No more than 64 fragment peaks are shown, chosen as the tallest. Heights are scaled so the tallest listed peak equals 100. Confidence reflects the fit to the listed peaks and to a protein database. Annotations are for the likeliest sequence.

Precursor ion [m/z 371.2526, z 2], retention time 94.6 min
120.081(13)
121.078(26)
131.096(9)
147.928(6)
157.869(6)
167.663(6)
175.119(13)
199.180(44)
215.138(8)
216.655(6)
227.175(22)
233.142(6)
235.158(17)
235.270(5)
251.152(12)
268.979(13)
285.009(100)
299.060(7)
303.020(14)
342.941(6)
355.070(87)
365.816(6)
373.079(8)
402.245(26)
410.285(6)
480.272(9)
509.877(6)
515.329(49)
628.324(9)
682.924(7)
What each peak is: 175.119 y1 +R, 402.245 y4 +AGV, 515.329 y5 +I, 227.175 b2 +LL, 199.180 a2
Best match: LLIAGVR - 0.60 / IIIAGVR - 0.30
Measured neutral mass: 740.491 Da

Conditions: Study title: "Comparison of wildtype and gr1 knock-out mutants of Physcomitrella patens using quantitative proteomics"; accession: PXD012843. The biological material was derived from Physcomitrium patens. Recorded for this sample: material: protonema; treatment: high light; time: 1 h; mixed genotypes: wild type background (plastid roGFP2 sensor line) and gr1 knockout. Protease used: trypsin. Run on Q Exactive, fragmented with HCD.